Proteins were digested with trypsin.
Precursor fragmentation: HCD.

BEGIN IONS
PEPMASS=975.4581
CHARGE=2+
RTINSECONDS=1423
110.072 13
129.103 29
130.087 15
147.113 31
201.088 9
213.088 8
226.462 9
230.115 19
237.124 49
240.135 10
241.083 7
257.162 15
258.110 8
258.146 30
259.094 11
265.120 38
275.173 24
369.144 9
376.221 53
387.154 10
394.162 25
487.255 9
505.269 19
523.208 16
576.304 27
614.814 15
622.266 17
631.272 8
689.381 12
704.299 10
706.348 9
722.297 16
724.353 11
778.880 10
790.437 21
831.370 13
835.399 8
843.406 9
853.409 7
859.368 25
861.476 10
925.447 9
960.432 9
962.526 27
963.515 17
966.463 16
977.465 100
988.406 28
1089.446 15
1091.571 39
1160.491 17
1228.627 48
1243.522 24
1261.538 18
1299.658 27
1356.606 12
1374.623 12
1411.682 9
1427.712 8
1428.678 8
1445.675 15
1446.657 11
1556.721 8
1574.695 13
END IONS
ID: TYEEQAHETATLAETQK, almost certain, 99%
Molecular formula: C82H128N22O33; Share of listed intensity explained: 80%; Measured neutral mass: 1948.902 Da
Ions assigned:
y3	376.221
a2	237.124
y11	1228.627
y10	1091.571
b2	265.120
y1	147.113
y2-NH3	258.146
y1-H2O	129.103
b8	988.406
y12	1299.658
y9	962.526
y5	576.304
b3	394.162
b7	859.368
y2	275.173
b11-H2O	1243.522
y7	790.437
y4	505.269
internal TQ	230.115
b11	1261.538
b11-H2O++	622.266
b10	1160.491
parent-H2O++	966.463
b6	722.297
b4	523.208
y1-NH3	130.087
y2-H2O	257.162
y11++	614.814
b13	1445.675
b9	1089.446
imm(H)	110.072
b14	1574.695
a7	831.370
b12-H2O	1356.606
b12	1374.623
y6	689.381
internal EE	259.094
internal EEQ	387.154
y8	861.476
b6-H2O	704.299
y14++	778.880
y4-H2O	487.255
internal AE	201.088
y15++	843.406
internal EEQ-H2O	369.144
internal EQ	258.110
y13	1427.712
b11++	631.272
internal EE-H2O	241.083